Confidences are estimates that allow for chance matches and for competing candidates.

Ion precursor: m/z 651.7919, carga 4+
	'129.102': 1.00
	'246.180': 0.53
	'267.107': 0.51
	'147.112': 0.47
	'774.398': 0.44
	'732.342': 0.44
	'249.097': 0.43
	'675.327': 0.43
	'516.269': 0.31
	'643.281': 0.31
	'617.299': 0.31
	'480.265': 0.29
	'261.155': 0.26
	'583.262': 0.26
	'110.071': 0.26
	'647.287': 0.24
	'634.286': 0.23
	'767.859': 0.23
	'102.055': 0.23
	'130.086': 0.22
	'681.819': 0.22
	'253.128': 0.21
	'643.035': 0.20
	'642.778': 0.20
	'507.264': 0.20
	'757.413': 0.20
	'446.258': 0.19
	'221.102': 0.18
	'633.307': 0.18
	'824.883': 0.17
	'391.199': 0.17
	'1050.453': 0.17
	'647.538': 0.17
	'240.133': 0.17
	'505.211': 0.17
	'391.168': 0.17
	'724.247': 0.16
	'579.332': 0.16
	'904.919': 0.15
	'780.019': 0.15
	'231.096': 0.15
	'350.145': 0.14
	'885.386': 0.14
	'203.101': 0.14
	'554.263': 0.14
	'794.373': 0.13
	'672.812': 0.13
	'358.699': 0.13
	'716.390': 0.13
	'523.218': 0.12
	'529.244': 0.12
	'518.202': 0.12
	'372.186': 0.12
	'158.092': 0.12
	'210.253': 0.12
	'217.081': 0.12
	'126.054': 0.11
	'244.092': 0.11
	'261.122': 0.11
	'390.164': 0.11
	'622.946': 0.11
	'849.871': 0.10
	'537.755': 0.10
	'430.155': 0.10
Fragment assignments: y1 (147.112), y2 (246.180), y4 (446.258), y6 (675.327), y7 (774.398), y9^2 (516.269), y11^2 (617.299), y12^2 (681.819), y13^2 (732.342), y14^2 (767.859), y15^2 (824.883), y21^3 (780.019), b2 (267.107), y1-H2O (129.102), y1-NH3 (130.086), y9-H2O^2 (507.264), y12-H2O^2 (672.812), b2-H2O (249.097), b3-H2O (350.145), a1 (102.055), p-H2O^4 (647.287), p-NH3^4 (647.538), int. TE-CO (203.101), int. SE (217.081), int. TE (231.096), int. EN (244.092), int. NDAE (430.155), Imm-H (110.071)
Ranking:
1. EHTEKDSENATESDEKVNDAEVK (0.99)
Formula: C104H166N30O48 | Monoisotopic mass: 2603.1471 Da | Precursor mass error: -3.3 ppm | Share of listed intensity explained: 58% | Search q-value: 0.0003 | Source protein: Protein DEK-like (LOC116304107, A0A6P8ITV5) | Protein positions: 20-42

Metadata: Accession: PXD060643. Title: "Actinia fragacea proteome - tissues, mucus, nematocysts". Organism of origin: Actinia fragacea. Sample conditions: extract: SDT buffer protein extract, trypsin digest. Cleaved with trypsin. Recorded on Q Exactive HF.